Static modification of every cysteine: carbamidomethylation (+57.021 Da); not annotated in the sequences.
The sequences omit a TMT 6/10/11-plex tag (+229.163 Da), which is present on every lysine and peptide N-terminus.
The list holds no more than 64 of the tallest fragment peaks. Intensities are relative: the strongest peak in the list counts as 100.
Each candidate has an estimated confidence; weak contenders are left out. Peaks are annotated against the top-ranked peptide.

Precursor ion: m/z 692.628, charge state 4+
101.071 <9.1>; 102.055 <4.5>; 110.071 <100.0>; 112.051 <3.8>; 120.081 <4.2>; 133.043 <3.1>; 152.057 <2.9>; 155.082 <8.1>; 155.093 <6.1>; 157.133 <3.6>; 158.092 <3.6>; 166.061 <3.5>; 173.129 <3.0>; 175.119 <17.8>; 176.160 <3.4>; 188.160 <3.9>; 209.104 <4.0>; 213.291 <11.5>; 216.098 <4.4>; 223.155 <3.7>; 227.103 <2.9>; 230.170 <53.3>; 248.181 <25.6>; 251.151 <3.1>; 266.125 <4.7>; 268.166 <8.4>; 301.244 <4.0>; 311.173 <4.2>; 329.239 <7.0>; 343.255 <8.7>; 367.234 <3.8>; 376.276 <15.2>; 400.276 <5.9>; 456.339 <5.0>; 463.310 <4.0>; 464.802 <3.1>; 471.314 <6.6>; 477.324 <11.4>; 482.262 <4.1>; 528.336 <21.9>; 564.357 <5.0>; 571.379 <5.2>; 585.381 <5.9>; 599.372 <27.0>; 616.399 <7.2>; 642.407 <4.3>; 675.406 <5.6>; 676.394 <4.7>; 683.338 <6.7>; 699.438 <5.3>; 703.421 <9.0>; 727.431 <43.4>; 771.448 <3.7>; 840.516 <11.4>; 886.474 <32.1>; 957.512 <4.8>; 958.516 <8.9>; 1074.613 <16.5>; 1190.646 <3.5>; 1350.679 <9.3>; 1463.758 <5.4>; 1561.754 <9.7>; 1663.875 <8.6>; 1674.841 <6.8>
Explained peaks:
- y1 +R, 175.119
- y7, 1074.613
- b1 +V, 329.239
- b2 +A, 400.276
- b3 +A, 471.314
- b4 +G, 528.336
- b5 +A, 599.372
- b6 +Q, 727.431
- b7 +I, 840.516
- y1-NH3, 158.092
- a1, 301.244
- a5, 571.379
- a6, 699.438
- int. QS, 216.098
- int. IH-CO, 223.155
- int. IH, 251.151
- int. HQ, 266.125
- immonium Q, 101.071
- immonium E, 102.055
- immonium H, 110.071
- immonium C(cam), 133.043
- cleaved tag, 230.170
Top hit: VAAGAQIHQSLLCDNAEVKER (confidence 0.90)
PTMs: only the fixed ones | Molecular formula: C112[13C]8H201N33[15N]2O37S | Theoretical neutral mass: 2766.4852 Da | Share of listed intensity explained: 55% | Bonds covered: 9 of 20 | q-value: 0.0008 | From protein: Translation initiation factor eIF2B subunit epsilon (EIF2B5, Q13144) | Organism: Homo sapiens | Neutral mass: 2766.483 Da | Residues whose order the peaks leave open: H8-D14, N15-E20

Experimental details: The sample material stems from Homo sapiens. Recorded for this sample: material: esophageal biopsy; multiplexed: Barrett's esophagus, paired adjacent normal and non-Barrett's control biopsies. Protein digestion was performed with trypsin. The spectra were recorded on Q Exactive HF-X. Fragment peaks have been charge-reduced to 1+ wherever their charge could be determined.